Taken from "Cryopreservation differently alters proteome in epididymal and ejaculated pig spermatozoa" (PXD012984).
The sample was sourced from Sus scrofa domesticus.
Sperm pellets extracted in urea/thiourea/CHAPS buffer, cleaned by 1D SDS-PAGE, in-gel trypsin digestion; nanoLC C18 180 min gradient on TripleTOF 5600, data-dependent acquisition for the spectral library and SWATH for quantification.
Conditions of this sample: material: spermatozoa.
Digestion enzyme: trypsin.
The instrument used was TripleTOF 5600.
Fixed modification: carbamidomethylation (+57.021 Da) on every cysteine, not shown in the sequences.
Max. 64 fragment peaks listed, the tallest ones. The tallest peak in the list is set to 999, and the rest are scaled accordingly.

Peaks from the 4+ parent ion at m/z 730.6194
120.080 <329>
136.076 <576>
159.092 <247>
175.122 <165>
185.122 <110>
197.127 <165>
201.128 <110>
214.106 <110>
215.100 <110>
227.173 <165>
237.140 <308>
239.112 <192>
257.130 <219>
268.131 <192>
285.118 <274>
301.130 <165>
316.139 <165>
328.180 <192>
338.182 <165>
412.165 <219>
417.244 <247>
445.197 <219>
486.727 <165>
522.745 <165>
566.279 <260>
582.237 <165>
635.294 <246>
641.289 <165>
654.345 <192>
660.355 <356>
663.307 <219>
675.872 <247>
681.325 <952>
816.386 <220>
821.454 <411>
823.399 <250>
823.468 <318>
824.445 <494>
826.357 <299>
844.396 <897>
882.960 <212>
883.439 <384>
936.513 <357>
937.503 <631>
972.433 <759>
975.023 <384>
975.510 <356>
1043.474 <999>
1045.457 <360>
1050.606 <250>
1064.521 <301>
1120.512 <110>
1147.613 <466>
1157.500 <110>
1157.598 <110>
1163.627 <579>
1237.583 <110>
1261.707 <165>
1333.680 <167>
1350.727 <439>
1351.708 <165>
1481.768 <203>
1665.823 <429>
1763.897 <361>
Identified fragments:
Y immonium 136.076
W immonium 159.092
y1 175.122
b3 338.182
y3 417.244
b8^2 486.727
y5 660.355
b6-H2O 663.307
b6 681.325
a7 816.386
b7-H2O 826.357
b7 844.396
y7 936.513
b8 972.433
b9 1043.474
y9 1163.627
y14 1763.897
Proposed sequence: VHTVEDYQAIVDAEWNILYDKLER [90%]
Modified residues: none
Elemental formula: C132H199N33O42
Measured neutral mass: 2918.448 Da
Stretches of unproven order: V1-T3, V4-D6, V11-W15, N16-I17, L18-Y19, D20-K21, L22-E23